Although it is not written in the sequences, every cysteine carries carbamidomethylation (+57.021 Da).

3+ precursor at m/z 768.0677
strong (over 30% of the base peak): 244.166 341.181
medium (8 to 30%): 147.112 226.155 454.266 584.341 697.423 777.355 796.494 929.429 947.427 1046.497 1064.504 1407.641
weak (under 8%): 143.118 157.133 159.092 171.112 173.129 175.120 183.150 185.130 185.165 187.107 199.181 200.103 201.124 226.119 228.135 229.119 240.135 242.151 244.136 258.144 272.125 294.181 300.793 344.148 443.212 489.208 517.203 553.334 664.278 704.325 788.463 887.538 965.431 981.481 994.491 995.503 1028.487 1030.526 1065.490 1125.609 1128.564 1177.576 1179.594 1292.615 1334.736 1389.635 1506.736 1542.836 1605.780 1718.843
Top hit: ESYHFLSTVIDDVVLPKDPK - 0.99
Mods: none
Chemical formula: C106H164N24O33
Share of listed intensity explained: 68%
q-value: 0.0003
Order taken from the database: E1-H4, S7-T8, P16-D18
Assigned peaks: 147.112 [y1+], 173.129 [int LS-CO], 201.124 [int LS], 226.155 [y2-H2O+], 229.119 [int ID], 244.166 [y2+], 341.181 [y3-H2O+], 344.148 [int IDD], 443.212 [int VIDD], 454.266 [int LPKD], 489.208 [a4+], 517.203 [b4+], 584.341 [y5+], 664.278 [b5+], 697.423 [y6+], 704.325 [b12++], 777.355 [b6+], 796.494 [y7+], 947.427 [b8-H2O+], 965.431 [b8+], 1046.497 [b9-H2O+], 1064.504 [b9+], 1125.609 [y10+], 1177.576 [b10+], 1292.615 [b11+], 1389.635 [b12-H2O+], 1407.641 [b12+], 1605.780 [b14+], 1718.843 [b15+]

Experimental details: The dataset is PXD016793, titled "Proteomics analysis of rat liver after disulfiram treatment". The sample was obtained from Rattus norvegicus. Sample conditions: strain: Sprague-Dawley; material: liver; treatment: disulfiram; dose: 100 mg/kg body weight; medium: standard diet; time: 12 weeks. Protein digestion was performed with trypsin. The instrument was Q Exactive, and the fragmentation method was HCD.